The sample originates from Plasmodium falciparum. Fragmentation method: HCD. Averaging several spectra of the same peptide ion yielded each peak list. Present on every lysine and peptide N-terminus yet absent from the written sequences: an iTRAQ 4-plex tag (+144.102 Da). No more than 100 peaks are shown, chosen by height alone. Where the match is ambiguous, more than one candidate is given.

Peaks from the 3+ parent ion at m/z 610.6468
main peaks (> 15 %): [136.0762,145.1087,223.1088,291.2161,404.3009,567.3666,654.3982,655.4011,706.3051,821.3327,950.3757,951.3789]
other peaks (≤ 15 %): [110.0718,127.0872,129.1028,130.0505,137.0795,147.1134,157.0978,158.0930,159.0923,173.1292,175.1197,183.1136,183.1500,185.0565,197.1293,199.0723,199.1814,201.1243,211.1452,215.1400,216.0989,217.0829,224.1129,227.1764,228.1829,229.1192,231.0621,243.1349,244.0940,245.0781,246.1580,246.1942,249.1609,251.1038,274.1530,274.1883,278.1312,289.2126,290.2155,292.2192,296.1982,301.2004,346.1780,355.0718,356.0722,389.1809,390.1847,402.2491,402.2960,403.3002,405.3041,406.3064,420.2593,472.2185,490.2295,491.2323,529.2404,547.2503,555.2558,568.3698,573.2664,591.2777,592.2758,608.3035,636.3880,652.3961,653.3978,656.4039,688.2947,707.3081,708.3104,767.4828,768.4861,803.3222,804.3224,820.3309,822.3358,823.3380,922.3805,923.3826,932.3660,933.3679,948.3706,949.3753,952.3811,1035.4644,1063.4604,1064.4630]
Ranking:
1. EDTTDDELISYIK, probability 0.99
Mods: only the fixed ones | Chemical formula: C74[13C]6H128N16[15N]2O30 | Calculated mass: 1828.9186 Da | Bonds covered: 12 of 12 | Species: Plasmodium falciparum | Order taken from the database: none
Assigned peaks: immonium Y (136.0762), immonium Y isotope (137.0795), tag ion (145.1087), internal-IS-CO (173.1292), internal-IS-H2O (183.1136), internal-DT-H2O (199.0723), internal-LI-CO (199.1814), internal-IS (201.1243), internal-EL-CO (215.1400), internal-DT (217.0829), internal-SY-CO (223.1088), internal-SY-CO isotope (224.1129), internal-LI (227.1764), internal-DD (231.0621), internal-EL (243.1349), internal-DE (245.0781), a1 (246.1580), internal-SY (251.1038), b1 (274.1530), y1-NH3 (274.1883), y1 (291.2161), y1 isotope (292.2192), b2 (389.1809), b2 isotope (390.1847), y2 (404.3009), y2 isotope (405.3041), y2 2nd isotope (406.3064), b3-H2O (472.2185), b3 (490.2295), b3 isotope (491.2323), y3 (567.3666), y3 isotope (568.3698), b4-H2O (573.2664), b4 (591.2777), b4 isotope (592.2758), y4-H2O (636.3880), y4 (654.3982), y4 isotope (655.4011), y4 2nd isotope (656.4039), b5-H2O (688.2947), b5 (706.3051), b5 isotope (707.3081), b5 2nd isotope (708.3104), y5 (767.4828), y5 isotope (768.4861), b6-H2O (803.3222), b6-H2O isotope (804.3224), b6 (821.3327), b6 isotope (822.3358), b6 2nd isotope (823.3380), a7 (922.3805), a7 isotope (923.3826), b7-H2O (932.3660), b7-H2O isotope (933.3679), b7 (950.3757), b7 isotope (951.3789), b7 2nd isotope (952.3811), a8 (1035.4644), b8 (1063.4604), b8 isotope (1064.4630)